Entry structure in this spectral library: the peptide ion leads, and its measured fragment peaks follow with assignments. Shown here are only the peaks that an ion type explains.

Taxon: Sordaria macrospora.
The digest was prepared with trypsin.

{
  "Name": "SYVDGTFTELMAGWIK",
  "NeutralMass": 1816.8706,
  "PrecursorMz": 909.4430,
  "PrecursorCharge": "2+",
  "masses": [129.1020, 136.0754, 147.1122, 159.0919, 223.1066, 251.1021, 260.1974, 503.2971, 574.3352, 705.3674, 818.4602, 947.5004, 1048.5413, 1195.6042, 1296.6633, 1353.6854, 1450.6877, 1468.6947],
  "heights": [22, 27, 19, 13, 100, 67, 14, 29, 23, 25, 16, 11, 41, 42, 11, 25, 14, 44],
  "assignment": ["y1-H2O", "Imm-Y", "y1", "Imm-W", "a2", "b2", "y2", "y4", "y5", "y6", "y7", "y8", "y9", "y10", "y11", "y12", "y13-H2O", "y13"]
}
How sure: almost certain, 99%

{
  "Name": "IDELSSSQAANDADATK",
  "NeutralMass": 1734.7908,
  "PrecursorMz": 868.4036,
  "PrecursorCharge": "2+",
  "masses": [129.1020, 147.1131, 201.1236, 215.1394, 217.0811, 225.1232, 229.1179, 243.1341, 245.0764, 248.1599, 319.1980, 330.1656, 340.1507, 358.1606, 434.2249, 443.2483, 445.1932, 471.2453, 505.2606, 540.2632, 620.2877, 734.3318, 805.3691, 858.3909, 876.4059, 986.4445, 987.4408, 1004.4709, 1073.4783, 1091.4963, 1178.5271, 1247.5610, 1248.5264, 1265.5623, 1378.6467],
  "heights": [2, 5, 14, 7, 3, 2, 48, 5, 26, 8, 12, 7, 5, 85, 14, 6, 10, 12, 19, 5, 13, 26, 48, 2, 62, 4, 17, 20, 2, 53, 65, 10, 9, 100, 12],
  "assignment": ["y1-H2O", "y1", "a2", "internal EL-CO", "internal DE-CO", "internal EL-H2O", "b2", "internal EL", "internal DE", "y2", "y3", "a3", "b3-H2O", "b3", "y4", "a4", "internal DELS", "b4", "y5", "b5-H2O", "y6", "y7", "y8", "y9-H2O", "y9", "y10-H2O", "y10-NH3", "y10", "y11-H2O", "y11", "y12", "y13-H2O", "y13-NH3", "y13", "y14"]
}
How sure: almost certain, 99%

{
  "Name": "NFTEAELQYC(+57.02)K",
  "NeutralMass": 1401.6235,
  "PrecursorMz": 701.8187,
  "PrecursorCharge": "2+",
  "masses": [101.0696, 102.0551, 120.0808, 129.1025, 130.0862, 133.0432, 136.0753, 147.1129, 201.0866, 203.1029, 213.0865, 231.0971, 234.1236, 242.1487, 262.1182, 292.1295, 307.1424, 324.1010, 345.1553, 346.1390, 363.1677, 431.1750, 470.2061, 474.1964, 534.2551, 580.2526, 581.2405, 598.2654, 692.8124, 711.3490, 822.3829, 840.3890, 911.4293, 1022.4506, 1040.4702, 1123.4978, 1141.5182],
  "heights": [5, 5, 46, 10, 4, 3, 18, 10, 4, 5, 2, 5, 100, 2, 34, 3, 29, 7, 15, 7, 9, 4, 36, 3, 3, 7, 12, 16, 11, 32, 3, 24, 43, 4, 31, 4, 58],
  "assignment": ["Imm-Q", "Imm-E", "Imm-F", "y1-H2O", "y1-NH3", "Imm-C(cam)", "Imm-Y", "y1", "internal EA", "internal TE-CO", "internal TE-H2O", "internal TE", "a2", "internal LQ", "b2", "internal QY", "y2", "internal YC(+57.02)", "b3-H2O", "b3-NH3", "b3", "internal TEAE", "y3", "b4-H2O", "internal ELQY", "y4-H2O", "y4-NH3", "y4", "parent-H2O++", "y5", "y6-H2O", "y6", "y7", "y8-H2O", "y8", "y9-H2O", "y9"]
}
How sure: almost certain, 99%

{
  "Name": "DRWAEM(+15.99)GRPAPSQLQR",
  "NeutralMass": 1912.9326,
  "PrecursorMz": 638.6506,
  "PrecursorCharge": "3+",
  "masses": [175.1186, 255.1091, 272.1343, 286.1490, 364.7054, 509.7312, 555.3111, 600.3101, 617.3184, 628.8352, 632.9789, 658.2943, 696.8684, 728.4032, 728.8671, 749.8461, 789.9140, 821.9095, 896.4968, 1001.4178, 1192.6519],
  "heights": [6, 4, 2, 1, 3, 4, 2, 11, 100, 2, 2, 5, 3, 7, 1, 2, 8, 3, 16, 1, 7],
  "assignment": ["y1", "b2-NH3", "b2", "y2-NH3", "y6++", "b8++", "y10++", "y15+++", "parent-CH4SO+++", "y11++", "parent-NH3+++", "b5", "y13-CH4SO++", "y6", "y13++", "b13++", "y14-CH4SO++", "y14++", "y8", "b8-NH3", "y11-CH4SO"]
}
How sure: almost certain, 99%